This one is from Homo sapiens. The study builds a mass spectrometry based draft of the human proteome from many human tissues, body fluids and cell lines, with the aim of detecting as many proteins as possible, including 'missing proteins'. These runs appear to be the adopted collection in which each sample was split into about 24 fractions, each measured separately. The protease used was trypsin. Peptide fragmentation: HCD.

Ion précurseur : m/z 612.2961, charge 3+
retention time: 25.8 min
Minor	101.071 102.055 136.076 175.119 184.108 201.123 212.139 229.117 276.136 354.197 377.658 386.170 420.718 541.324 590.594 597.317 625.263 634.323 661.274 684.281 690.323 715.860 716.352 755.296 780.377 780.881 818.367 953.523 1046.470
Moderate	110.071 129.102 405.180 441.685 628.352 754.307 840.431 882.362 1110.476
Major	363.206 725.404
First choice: M(+15.99)KEYGEQIDPSTHRK - 99%
Modified residues: oxidation on M1
Chemical formula: C77H123N23O27S
Calculated monoisotopic mass: 1833.8679 Da
Precursor mass error: -0.8 ppm
Intensity explained: 88%
Bonds covered: 10 of 14
Observed mass: 1833.866 Da
Order not fixed by the main ion series: M1-K2, T12-K15
Annotation: 725.404 -> y(6), 363.206 -> y(6)^2, 840.431 -> y(7), 882.362 -> b(7), 110.071 -> immonium H, 754.307 -> b(6), 628.352 -> y(5), 129.102 -> y(1)-H2O, 405.180 -> b(3), 1110.476 -> b(9), 441.685 -> b(7)^2, 420.718 -> y(7)^2, 715.860 -> y(12)^2, 201.123 -> int(ID-CO), 780.881 -> y(13)^2 iso1, 101.071 -> immonium Q, 212.139 -> b(2)-CH4SO, 229.117 -> int(ID), 953.523 -> y(8), 780.377 -> y(13)^2, 541.324 -> y(4), 377.658 -> b(6)^2, 276.136 -> b(2), 634.323 -> y(11)^2, 625.263 -> b(5), 136.076 -> immonium Y, 818.367 -> b(7)-CH4SO, 102.055 -> immonium E, 354.197 -> y(6)-H2O^2